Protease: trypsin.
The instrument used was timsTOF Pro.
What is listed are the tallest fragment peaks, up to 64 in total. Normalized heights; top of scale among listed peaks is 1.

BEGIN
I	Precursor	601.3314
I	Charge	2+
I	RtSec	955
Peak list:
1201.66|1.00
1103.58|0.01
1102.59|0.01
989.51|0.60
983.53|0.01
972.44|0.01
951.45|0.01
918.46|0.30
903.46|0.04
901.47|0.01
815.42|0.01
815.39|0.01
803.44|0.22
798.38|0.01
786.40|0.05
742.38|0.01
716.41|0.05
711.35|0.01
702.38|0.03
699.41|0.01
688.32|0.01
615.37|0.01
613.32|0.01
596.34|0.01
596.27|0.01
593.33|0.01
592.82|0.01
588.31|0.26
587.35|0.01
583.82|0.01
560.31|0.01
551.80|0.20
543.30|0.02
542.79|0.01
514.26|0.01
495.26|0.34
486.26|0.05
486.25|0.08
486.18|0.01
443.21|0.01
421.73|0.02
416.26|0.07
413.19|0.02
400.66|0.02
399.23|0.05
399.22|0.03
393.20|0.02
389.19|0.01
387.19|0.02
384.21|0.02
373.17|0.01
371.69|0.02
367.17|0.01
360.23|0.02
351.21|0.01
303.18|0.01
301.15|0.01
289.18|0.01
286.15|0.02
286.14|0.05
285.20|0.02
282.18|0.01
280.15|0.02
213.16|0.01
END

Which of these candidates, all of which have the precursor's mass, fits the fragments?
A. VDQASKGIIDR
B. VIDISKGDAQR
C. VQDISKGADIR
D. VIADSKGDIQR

D fits best. Matched b and y ions by option: 2 for A, 6 for B, 2 for C and 14 for D.

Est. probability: 99%
Ion assignments: b2 at 213.16 | y5-NH3^2+ at 286.14 | y2-NH3 at 286.15 | int KGD at 301.15 | y2 at 303.18 | int IADS at 387.19 | b4 at 399.23 | y3 at 416.26 | b5 at 486.25 | y9^2+ at 495.26 | y4-NH3 at 514.26 | y10-H2O^2+ at 542.79 | y10^2+ at 551.80 | y5 at 588.31 | p-NH3^2+ at 592.82 | b6-H2O at 596.34 | y6 at 716.41 | b8 at 786.40 | y7 at 803.44 | y8 at 918.46 | y9 at 989.51 | y10 at 1102.59 | y10 13C at 1103.58 | p at 1201.66